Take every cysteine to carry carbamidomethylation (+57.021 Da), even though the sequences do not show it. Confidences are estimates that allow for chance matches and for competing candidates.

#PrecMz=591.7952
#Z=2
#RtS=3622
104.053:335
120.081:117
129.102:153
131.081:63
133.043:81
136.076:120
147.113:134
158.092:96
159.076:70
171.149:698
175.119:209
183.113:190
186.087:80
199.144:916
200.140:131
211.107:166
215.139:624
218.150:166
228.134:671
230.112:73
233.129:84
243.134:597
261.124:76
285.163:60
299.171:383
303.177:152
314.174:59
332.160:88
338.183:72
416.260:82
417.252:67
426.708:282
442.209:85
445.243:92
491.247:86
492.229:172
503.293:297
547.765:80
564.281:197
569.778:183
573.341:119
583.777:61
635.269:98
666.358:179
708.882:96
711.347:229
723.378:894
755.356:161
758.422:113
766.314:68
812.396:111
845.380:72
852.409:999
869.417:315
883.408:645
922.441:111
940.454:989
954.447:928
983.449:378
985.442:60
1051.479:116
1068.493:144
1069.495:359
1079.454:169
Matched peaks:
- 147.113: y1 +K
- 564.281: y5
- 711.347: y6 +F
- 812.396: y7 +T
- 869.417: y8 +G
- 940.454: y9 +A
- 1069.495: y10 +E
- 243.134: b2 +IE
- 314.174: b3 +A
- 129.102: y1-H2O
- 922.441: y9-H2O
- 1051.479: y10-H2O
- 215.139: a2
- 230.112: internal AGT
- 120.081: immonium F
- 133.043: immonium C(cam)
Candidate peptides:
- IEAGTFGTCVK: 0.99
Theoretical neutral mass: 1181.5751 Da | Matched intensity: 27% | Source protein: Prokaryotic dksA/traR C4-type zinc finger family protein (DLJ82_0463, A0A2Z4YA22) | Protein positions: 80-90 | Species: Rhizobium leguminosarum | Precursor neutral mass: 1181.576 Da
Likely interfering peptide: LNACGYSLGAR, 2+, precursor 591.29. Ions: y1 175.119, b2 228.134, b3 299.171, y3 303.177, y4 416.260, y5 503.293, y6 666.358, y7 723.378, b7 766.314, y8 883.408, y9 954.447, y10 1068.493

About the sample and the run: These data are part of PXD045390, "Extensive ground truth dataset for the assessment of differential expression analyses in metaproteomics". The protease used was trypsin. MS2 spectra: HCD, acquired on Orbitrap Exploris 480.